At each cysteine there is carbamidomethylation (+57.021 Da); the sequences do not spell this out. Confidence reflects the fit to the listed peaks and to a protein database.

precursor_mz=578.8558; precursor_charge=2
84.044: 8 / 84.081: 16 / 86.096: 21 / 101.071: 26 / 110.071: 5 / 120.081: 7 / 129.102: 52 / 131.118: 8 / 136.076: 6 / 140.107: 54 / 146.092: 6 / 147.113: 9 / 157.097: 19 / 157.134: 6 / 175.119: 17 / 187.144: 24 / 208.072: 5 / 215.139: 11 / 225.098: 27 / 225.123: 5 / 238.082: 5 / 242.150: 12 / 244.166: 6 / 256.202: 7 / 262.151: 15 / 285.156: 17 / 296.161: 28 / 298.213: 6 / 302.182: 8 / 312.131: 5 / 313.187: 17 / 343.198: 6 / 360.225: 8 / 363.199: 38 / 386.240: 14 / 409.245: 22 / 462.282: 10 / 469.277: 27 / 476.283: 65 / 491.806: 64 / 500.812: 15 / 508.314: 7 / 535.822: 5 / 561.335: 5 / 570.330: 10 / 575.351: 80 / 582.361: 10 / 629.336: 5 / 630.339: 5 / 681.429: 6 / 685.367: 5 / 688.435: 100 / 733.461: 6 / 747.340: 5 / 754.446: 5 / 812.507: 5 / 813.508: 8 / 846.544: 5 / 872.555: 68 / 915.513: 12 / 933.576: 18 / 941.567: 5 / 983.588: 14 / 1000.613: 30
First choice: GVQK(+56.03)LVLTSR
Confidence: 0.90
Mods: propionylation on K4; Elemental formula: C51H93N15O15; Calculated mass: 1155.6976 Da; Mass error: -0.4 ppm; Matched intensity: 60%; Species: Homo sapiens; Precursor neutral mass: 1155.697 Da; Residues whose order the peaks leave open: G1-V2
Annotated peaks: 84.044 = Q-NH3 immonium, 86.096 = L/I immonium, 101.071 = Q immonium, 129.102 = a2, 157.097 = b2, 175.119 = y1, 187.144 = LT-CO internal, 215.139 = LT internal, 262.151 = y2, 285.156 = b3, 298.213 = K(+56.03)L internal, 313.187 = QK(+56.03) internal, 363.199 = y3, 469.277 = b4, 476.283 = y4, 500.812 = y8 2+, 575.351 = y5, 582.361 = b5, 681.429 = b6, 688.435 = y6, 872.555 = y7, 983.588 = y8-NH3, 1000.613 = y8

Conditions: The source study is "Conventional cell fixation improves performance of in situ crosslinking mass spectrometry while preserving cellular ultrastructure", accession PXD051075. Organisms in this study: Escherichia coli and Homo sapiens. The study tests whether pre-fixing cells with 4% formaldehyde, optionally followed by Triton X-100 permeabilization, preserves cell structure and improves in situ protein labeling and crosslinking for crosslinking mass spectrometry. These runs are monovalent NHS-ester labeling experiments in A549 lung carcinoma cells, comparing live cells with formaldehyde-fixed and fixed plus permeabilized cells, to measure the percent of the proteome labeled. Conditions of this sample: strain: A549; material: cells; treatment: 4% formaldehyde fixation; dose: 1 mM labeling reagent; time: 30 min labeling; medium: Ham's F-12K with 10% FBS. The proteins had been digested by trypsin. Acquisition: HCD on Orbitrap Eclipse.